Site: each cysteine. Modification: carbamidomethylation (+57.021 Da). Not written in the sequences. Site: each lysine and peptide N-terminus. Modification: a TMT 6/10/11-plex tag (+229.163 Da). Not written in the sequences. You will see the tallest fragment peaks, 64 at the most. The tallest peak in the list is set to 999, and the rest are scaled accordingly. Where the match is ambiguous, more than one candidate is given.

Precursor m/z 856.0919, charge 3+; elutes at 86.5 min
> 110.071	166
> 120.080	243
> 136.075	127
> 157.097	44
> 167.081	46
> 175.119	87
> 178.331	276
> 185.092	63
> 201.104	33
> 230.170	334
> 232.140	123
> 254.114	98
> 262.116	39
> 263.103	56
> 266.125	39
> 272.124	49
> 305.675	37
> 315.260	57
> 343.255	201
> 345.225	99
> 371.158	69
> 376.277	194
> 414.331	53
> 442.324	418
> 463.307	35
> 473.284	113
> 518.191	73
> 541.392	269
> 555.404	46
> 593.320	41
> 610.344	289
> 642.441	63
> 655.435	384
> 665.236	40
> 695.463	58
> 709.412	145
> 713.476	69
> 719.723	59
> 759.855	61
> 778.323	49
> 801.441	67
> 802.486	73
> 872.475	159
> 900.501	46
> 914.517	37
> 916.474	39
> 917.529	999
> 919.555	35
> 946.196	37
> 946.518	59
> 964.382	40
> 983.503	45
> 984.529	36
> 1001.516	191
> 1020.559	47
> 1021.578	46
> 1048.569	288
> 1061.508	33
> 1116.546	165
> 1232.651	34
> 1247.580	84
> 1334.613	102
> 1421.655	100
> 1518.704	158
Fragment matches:
  175.119 y1
  232.140 y2
  345.225 y3
  473.284 y4
  610.344 y5
  305.675 y5^2
  709.412 y6
  872.475 y7
  1001.516 y8
  1116.546 y9
  1247.580 y10
  1334.613 y11
  1421.655 y12
  1518.704 y13
  759.855 y13^2
  343.255 b1
  442.324 b2
  541.392 b3
  655.435 b4
  917.529 b6
  1048.569 b7
  1232.651 b9
  593.320 y5-NH3
  983.503 y8-H2O
  900.501 b6-NH3
  315.260 a1
  414.331 a2
  157.097 internal PS-CO
  167.081 internal PS-H2O
  185.092 internal PS
  254.114 internal PSS-H2O
  263.103 internal FD
  266.125 internal HQ
  272.124 internal PSS
  518.191 internal PSSMD
  110.071 immonium H
  120.080 immonium F
  136.075 immonium Y
  230.170 cleaved tag
Assignment: LVVNFDMPSSMDEYVHQIGR - 99%
Formula: C110[13C]4H177N28[15N]O34S2
Error: -0.8 ppm
Intensity explained: 79%
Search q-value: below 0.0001
Protein: Probable ATP-dependent RNA helicase DDX59 (DDX59, Q5T1V6)
Location: 516-535
Stretches of unproven order: F5-D6

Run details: Sample from Homo sapiens. Sample details: material: cultured cells. The peptides come from proteins digested with trypsin. Recorded with HCD fragmentation (instrument: Orbitrap Fusion Lumos).